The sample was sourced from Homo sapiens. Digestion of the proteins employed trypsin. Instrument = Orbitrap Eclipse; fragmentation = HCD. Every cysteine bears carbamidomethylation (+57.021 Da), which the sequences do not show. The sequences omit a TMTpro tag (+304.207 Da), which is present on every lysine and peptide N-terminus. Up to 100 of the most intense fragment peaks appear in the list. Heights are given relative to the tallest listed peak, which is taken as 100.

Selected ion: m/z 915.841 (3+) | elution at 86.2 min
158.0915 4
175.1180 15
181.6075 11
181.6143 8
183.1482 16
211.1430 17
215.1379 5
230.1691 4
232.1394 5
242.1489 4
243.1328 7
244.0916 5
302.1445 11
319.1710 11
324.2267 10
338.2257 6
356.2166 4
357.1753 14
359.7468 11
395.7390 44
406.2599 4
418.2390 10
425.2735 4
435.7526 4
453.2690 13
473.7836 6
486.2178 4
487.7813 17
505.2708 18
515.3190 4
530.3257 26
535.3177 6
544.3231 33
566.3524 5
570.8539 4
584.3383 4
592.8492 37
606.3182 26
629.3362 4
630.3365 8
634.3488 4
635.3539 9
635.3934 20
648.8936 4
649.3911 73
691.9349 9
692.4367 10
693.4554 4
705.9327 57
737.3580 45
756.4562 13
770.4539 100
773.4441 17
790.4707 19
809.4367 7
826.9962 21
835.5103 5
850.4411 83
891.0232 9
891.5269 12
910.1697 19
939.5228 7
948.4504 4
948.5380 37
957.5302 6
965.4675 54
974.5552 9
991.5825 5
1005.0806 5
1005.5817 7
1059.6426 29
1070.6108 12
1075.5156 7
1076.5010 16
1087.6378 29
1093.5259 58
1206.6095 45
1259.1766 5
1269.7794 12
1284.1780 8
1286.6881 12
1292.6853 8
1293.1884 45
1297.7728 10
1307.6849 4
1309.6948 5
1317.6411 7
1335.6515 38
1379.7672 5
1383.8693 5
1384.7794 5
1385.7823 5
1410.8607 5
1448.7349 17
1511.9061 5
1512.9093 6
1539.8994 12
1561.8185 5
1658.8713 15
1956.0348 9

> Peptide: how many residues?
The peptide has 22 residues.

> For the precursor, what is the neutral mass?
That works out to 2744.501 Da: (m/z − 1.00728) × 3.

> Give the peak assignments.
175.12  y1 +R
232.14  y2 +G
319.17  y3 +S
418.24  y4 +V
505.27  y5 +S
606.32  y6 +T
737.36  y7 +M
850.44  y8 +I
965.47  y9 +D
1093.53  y10 +Q
1206.61  y11 +L
1335.65  y12 +E
1448.73  y13 +L
1561.82  y14 +L
1658.87  y15 +P
1956.03  y18 +PSL
406.26  b1 +T
338.23  b3++ +LR
790.47  b4 +D
395.74  b4++
974.56  b6 +PS
487.78  b6++
1087.64  b7 +L
544.32  b7++
592.85  b8++ +P
1297.77  b9 +L
649.39  b9++
1410.86  b10 +L
705.93  b10++
1539.90  b11 +E
770.45  b11++
827.00  b12++ +L
891.02  b13++ +Q
948.54  b14++ +D
1005.08  b15++ +I
158.09  y1-NH3
302.14  y3-NH3
948.45  y9-NH3
1075.52  y10-H2O
1076.50  y10-NH3
1317.64  y12-H2O
773.44  b4-NH3
435.75  b5-NH3++
957.53  b6-NH3
535.32  b7-H2O++
584.34  b8-NH3++
1059.64  a7
1269.78  a9
1511.91  a11
910.17  parent-NH3+++
183.15  int LP-CO
211.14  int LP
215.14  int LE-CO
242.15  int LQ
243.13  int LE
244.09  int QD
324.23  int LPL
356.22  int LLE
357.18  int LQD
453.27  int PLLE
486.22  int ELQD
566.35  int PLLEL
891.53  b13++ 13C
1005.58  b15++ 13C
1512.91  a11 13C

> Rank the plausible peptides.
TLRDPSLPLLELQDIMTSVSGR (0.99)